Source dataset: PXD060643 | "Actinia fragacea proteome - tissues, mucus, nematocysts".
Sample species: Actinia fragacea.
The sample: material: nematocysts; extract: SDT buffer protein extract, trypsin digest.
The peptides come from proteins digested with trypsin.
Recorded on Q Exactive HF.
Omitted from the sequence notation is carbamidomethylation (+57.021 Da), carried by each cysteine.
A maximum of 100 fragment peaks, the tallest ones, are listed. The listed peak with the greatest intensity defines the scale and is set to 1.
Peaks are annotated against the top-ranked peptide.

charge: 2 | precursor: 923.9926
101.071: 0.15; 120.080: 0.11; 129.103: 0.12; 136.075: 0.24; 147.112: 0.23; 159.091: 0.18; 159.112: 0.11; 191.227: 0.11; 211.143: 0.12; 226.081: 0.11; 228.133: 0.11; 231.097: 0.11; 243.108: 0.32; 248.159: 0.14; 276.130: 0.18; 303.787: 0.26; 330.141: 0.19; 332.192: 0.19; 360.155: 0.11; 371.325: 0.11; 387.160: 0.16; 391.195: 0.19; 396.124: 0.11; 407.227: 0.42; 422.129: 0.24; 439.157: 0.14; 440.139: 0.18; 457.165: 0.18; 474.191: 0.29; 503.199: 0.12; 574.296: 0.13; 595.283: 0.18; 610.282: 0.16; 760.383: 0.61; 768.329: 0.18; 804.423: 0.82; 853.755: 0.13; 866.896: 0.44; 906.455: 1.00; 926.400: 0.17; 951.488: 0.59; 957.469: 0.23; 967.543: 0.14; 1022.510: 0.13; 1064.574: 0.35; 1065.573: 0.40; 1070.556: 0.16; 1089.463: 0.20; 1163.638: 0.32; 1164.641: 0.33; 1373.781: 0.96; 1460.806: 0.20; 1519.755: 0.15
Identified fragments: 147.112: y1, 407.227: y3, 804.423: y7, 951.488: y8, 1064.574: y9, 1163.638: y10, 1373.781: y12, 1460.806: y13, 387.160: b4, 474.191: b5, 129.103: y1-H2O, 457.165: b5-NH3, 330.141: internal SNQ, 101.071: Imm-Q, 120.080: Imm-F, 136.075: Imm-Y, 1065.573: y9 isotope, 1164.641: y10 isotope
Assignment: GSNQSPIVIFPQATPYK
Est. probability: 99%
Not ruled out: n/a
Modifications: none
Chemical formula: C85H131N21O25
Mass error: +4.4 ppm
Backbone bonds with an ion: 8 of 16
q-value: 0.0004
Precursor neutral mass: 1845.971 Da